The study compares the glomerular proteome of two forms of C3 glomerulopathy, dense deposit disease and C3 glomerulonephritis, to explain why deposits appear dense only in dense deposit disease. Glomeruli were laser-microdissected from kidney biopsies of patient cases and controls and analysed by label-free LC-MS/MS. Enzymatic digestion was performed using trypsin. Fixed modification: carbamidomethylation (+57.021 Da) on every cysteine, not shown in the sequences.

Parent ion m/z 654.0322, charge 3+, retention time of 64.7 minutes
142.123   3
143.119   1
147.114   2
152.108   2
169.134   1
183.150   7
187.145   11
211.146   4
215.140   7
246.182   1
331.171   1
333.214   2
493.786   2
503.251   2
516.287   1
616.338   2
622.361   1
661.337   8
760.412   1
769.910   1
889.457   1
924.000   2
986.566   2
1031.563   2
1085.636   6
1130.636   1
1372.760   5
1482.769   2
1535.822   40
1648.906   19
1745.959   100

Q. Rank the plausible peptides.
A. LTPLYELVK[Methyl]EVPCASVK (probable)

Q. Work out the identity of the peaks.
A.
m/z 147.114: y1
m/z 183.150: internal PL-CO
m/z 187.145: a2
m/z 211.146: internal PL
m/z 215.140: b2
m/z 246.182: y2
m/z 331.171: y6^2
m/z 333.214: y3
m/z 503.251: internal PLYE
m/z 516.287: y9^2
m/z 616.338: y16^3
m/z 622.361: y11^2
m/z 661.337: y6
m/z 760.412: y7
m/z 769.910: b13-H2O^2
m/z 889.457: y8
m/z 924.000: y16^2
m/z 1031.563: y9
m/z 1130.636: y10
m/z 1372.760: y12
m/z 1535.822: y13
m/z 1648.906: y14
m/z 1745.959: y15